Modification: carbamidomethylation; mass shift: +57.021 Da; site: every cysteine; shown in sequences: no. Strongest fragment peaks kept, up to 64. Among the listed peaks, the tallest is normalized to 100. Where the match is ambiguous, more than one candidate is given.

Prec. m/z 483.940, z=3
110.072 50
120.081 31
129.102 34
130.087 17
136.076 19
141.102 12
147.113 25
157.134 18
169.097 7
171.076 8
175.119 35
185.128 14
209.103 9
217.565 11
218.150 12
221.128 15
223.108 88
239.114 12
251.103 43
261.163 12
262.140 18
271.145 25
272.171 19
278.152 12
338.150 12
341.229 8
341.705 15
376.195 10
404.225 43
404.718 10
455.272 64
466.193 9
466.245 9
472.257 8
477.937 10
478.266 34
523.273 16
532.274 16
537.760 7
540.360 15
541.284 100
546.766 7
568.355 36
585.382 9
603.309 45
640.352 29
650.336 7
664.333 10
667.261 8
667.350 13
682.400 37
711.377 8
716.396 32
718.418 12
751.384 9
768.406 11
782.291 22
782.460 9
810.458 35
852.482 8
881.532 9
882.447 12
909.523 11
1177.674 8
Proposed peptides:
#1 RLANINQVHTQR (confidence 0.99)
Modifications: none
Elemental formula: C60H104N24O18
Calculated mass: 1448.7960 Da
Share of listed intensity explained: 52%
Protein match: Proteasome subunit alpha type (A0A0F7SXI5)
What each peak is: 110.072 = immonium H | 157.134 = int. LA-CO | 175.119 = y(1) | 185.128 = int. LA | 239.114 = int. HT | 262.140 = y(4)-H2O²⁺ | 271.145 = y(4)²⁺ | 341.229 = b(3) | 341.705 = b(6)²⁺ | 376.195 = y(6)-NH3²⁺ | 404.225 = y(3) | 455.272 = b(4) | 477.937 = parent-H2O³⁺ | 478.266 = parent-NH3³⁺ | 523.273 = y(4)-H2O | 540.360 = a(5) | 541.284 = y(4) | 568.355 = b(5) | 640.352 = y(5) | 682.400 = b(6) | 751.384 = y(6)-NH3 | 768.406 = y(6) | 782.460 = a(7) | 810.458 = b(7) | 881.532 = a(8) | 882.447 = y(7) | 909.523 = b(8)

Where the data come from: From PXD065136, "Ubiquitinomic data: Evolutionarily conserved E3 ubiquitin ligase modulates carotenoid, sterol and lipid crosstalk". This sample is of Phaffia rhodozyma origin. Digestion: trypsin. Recorded with HCD fragmentation (instrument: Q Exactive HF-X).